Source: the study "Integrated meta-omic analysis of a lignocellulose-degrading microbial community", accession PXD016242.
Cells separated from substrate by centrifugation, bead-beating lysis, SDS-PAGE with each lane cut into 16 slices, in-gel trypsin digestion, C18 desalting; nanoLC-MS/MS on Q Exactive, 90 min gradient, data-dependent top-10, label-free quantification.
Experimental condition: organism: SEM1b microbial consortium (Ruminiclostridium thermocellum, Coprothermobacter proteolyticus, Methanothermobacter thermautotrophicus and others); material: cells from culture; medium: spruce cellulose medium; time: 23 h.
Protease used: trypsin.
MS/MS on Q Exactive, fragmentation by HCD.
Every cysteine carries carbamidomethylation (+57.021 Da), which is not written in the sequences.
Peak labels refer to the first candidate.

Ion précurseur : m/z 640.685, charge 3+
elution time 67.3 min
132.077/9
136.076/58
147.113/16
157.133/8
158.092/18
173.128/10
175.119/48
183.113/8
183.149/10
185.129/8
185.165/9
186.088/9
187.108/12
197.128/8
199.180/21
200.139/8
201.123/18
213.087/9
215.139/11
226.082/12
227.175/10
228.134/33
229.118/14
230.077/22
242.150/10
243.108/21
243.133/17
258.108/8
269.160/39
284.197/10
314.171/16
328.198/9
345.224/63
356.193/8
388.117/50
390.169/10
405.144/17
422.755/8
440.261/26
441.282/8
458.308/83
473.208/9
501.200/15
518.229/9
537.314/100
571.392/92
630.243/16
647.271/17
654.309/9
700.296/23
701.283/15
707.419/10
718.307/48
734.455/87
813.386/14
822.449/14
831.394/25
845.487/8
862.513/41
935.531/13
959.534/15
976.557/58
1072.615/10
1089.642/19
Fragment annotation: none
Plausible peptides: not identified